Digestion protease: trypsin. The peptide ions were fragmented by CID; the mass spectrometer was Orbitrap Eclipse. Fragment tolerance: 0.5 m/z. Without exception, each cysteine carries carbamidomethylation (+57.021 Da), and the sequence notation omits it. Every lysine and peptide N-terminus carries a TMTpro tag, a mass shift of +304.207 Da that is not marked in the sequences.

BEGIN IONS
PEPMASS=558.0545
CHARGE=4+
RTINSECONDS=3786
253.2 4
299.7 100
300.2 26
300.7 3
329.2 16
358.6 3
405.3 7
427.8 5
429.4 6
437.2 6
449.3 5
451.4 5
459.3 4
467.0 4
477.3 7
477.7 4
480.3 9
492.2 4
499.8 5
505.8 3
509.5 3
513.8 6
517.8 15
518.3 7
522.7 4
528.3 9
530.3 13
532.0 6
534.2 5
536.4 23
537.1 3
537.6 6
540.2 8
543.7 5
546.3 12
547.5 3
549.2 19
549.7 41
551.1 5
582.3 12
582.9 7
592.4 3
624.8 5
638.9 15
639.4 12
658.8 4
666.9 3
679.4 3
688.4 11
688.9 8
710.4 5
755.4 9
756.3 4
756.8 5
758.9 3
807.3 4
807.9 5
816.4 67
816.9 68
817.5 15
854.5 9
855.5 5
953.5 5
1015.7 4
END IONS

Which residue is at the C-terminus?
Arginine, i.e. R.

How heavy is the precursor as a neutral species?
The calculation (m/z − 1.00728) × 4 returns 2228.189 Da.

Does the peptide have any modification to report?
The answer is no.

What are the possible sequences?
EGTYVVLEHSPDLRPGR
Estimated confidence: firm

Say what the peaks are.
299.7 y5^2, 329.2 y3, 449.3 y8^2, 517.8 y9^2, 582.3 y10^2, 592.4 b3, 638.9 y11^2, 688.4 y12^2, 710.4 b10^2, 755.4 b4, 756.3 b4 M+1, 758.9 b11^2, 816.4 b12^2, 854.5 b5, 855.5 b5 M+1, 953.5 b6

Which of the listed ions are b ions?
b3, b4, b5, b6, b10, b11 and b12.

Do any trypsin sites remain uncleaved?
None present.